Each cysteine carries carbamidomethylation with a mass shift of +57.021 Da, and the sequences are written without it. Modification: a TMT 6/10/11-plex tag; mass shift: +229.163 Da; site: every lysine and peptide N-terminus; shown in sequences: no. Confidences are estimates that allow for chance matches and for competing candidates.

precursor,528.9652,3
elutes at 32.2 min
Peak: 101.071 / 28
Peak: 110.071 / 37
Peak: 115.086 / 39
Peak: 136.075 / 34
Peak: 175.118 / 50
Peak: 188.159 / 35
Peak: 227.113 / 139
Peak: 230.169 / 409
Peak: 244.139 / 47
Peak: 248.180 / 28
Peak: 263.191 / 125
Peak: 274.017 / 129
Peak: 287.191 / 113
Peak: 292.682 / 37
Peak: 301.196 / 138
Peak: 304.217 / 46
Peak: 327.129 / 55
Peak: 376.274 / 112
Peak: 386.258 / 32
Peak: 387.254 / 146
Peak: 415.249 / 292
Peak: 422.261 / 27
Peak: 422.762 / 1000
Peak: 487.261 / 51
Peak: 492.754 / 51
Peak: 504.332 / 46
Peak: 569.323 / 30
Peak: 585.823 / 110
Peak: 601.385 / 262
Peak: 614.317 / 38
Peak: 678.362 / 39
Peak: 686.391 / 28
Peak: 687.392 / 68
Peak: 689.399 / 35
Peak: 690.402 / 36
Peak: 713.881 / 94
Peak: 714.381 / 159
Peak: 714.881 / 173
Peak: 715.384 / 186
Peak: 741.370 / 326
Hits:
1. GQPGGDSRPQK - 99%
PTMs: only the fixed ones | Formula: C61[13C]8H115N19[15N]2O21 | Monoisotopic mass: 1583.8785 Da | Precursor error: -3.0 ppm | Intensity explained: 66% | Backbone bonds with an ion: 7 of 10 | Protein match: DNA-binding protein SMUBP-2 (Ighmbp2, P40694) | Species: Mus musculus | Neutral mass: 1583.874 Da | Residues the ladder does not order: P3-G4, G5-D6, S7-R8
What each peak is: 101.07 [immonium Q] | 230.17 [whole tag] | 244.14 [internal SR] | 287.19 [b1] | 292.68 [y3-NH3(2+)] | 301.20 [y3(2+)] | 327.13 [internal PGGD] | 376.27 [y1] | 387.25 [a2] | 415.25 [b2] | 422.76 [y5(2+)] | 492.75 [b8(2+)] | 504.33 [y2] | 569.32 [b4] | 585.82 [y9(2+)] | 601.39 [y3] | 741.37 [b6]

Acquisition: Sample from Mus musculus. Conditions of this sample: material: CD4+ T cell blasts; extract: streptavidin affinity purification; mixed: p110δ-AviTag vs control pull-down, unstimulated vs TCR-stimulated. Protease: trypsin. Fragmentation by HCD; spectra measured on Q Exactive Plus.